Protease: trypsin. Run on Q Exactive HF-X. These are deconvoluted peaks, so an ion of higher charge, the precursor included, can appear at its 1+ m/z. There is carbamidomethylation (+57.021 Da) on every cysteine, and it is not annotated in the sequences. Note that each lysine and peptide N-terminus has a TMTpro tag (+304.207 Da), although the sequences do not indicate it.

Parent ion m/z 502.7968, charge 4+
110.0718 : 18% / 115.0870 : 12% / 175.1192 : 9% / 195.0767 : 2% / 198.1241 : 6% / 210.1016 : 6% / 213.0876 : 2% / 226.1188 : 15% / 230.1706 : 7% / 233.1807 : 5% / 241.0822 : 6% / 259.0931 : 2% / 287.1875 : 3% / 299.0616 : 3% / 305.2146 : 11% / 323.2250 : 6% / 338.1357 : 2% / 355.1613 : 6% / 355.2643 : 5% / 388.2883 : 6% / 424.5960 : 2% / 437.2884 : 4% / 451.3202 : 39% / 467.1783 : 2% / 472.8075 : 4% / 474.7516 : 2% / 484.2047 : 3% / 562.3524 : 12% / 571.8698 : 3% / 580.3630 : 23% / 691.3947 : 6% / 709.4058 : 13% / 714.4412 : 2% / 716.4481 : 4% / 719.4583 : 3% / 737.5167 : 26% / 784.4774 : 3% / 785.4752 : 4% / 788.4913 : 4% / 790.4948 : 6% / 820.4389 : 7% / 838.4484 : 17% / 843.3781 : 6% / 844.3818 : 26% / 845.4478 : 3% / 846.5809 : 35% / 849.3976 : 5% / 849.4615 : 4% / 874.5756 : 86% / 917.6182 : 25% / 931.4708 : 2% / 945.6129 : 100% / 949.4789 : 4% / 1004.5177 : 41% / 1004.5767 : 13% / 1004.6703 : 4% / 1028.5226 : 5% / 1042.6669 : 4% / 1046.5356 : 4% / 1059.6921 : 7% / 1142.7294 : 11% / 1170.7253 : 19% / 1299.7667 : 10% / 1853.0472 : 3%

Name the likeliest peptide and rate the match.
KHAPQEEQ[Deamidated]K (prob. 0.99)

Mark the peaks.
451.3202: y1; 580.3630: y2; 709.4058: y3; 838.4484: y4; 737.5167: b1; 874.5756: b2; 945.6129: b3; 1042.6669: b4; 1170.7253: b5; 1299.7667: b6; 562.3524: y2-H2O; 691.3947: y3-H2O; 820.4389: y4-H2O; 949.4789: y5-NH3; 474.7516: y5-H2O(2+); 1046.5356: y6-NH3; 846.5809: a2; 917.6182: a3; 1142.7294: a5; 198.1241: internal-PQ-CO; 226.1188: internal-PQ; 241.0822: internal-EE-H2O; 259.0931: internal-EE; 355.1613: internal-PQE; 484.2047: internal-PQEE; 110.0718: imm(H); 305.2146: cleaved tag

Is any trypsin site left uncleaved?
Missed after K1; count 1.

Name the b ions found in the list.
b1, b2, b3, b4, b5 and b6.

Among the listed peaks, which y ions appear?
y1, y2, y3 and y4.